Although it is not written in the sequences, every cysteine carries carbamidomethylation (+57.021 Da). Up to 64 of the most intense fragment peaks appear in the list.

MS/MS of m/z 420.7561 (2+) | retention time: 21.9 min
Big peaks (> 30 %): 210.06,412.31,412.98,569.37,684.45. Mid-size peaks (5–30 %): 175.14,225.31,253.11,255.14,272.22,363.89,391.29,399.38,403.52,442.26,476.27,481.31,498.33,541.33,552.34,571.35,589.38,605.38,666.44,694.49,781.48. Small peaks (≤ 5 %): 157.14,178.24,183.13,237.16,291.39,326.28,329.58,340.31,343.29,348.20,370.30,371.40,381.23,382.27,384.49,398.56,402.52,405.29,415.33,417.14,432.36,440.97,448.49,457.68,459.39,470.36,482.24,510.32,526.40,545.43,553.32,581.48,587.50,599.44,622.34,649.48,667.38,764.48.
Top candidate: RIEVAPR
Probability: 0.99
Molecular formula: C36H65N13O10 | Calculated mass: 839.4977 Da | Bond coverage: 6 of 6 | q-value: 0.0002 | Precursor neutral mass: 839.498 Da | Order not fixed by the main ion series: none
Marked peaks:
y1: 175.14
y2: 272.22
y3: 343.29
y4: 442.26
y5: 571.35
y6: 684.45
b3: 399.38
b4: 498.33
b5: 569.37
b6: 666.44
y1-H2O: 157.14
y2-NH3: 255.14
y3-NH3: 326.28
b2-NH3: 253.11
b3-H2O: 381.23
b3-NH3: 382.27
b4-NH3: 481.31
b5-NH3: 552.34
b6-NH3: 649.48
a4: 470.36
a5: 541.33

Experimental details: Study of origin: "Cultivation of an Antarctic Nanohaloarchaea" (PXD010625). Cell pellet bead-beaten in RIPA buffer; proteins separated on 3-8% Tris-acetate gel, silver-stained, sliced by size range, reduced, alkylated, trypsin-digested in gel; nanoLC-MS/MS on Orbitrap Fusion Lumos. Sample details: run type: fraction series; organism: Candidatus Nanohaloarchaeum antarcticus with Halorubrum lacusprofundi (enrichment co-culture); material: cells (whole cell protein extract); extract: SDS-PAGE gel slice, in-gel trypsin digest; fraction: gel slice 95-175 kDa. enzyme=trypsin. Acquisition instrument: Orbitrap Fusion Lumos. Fragment m/z values are accurate only to about 0.5.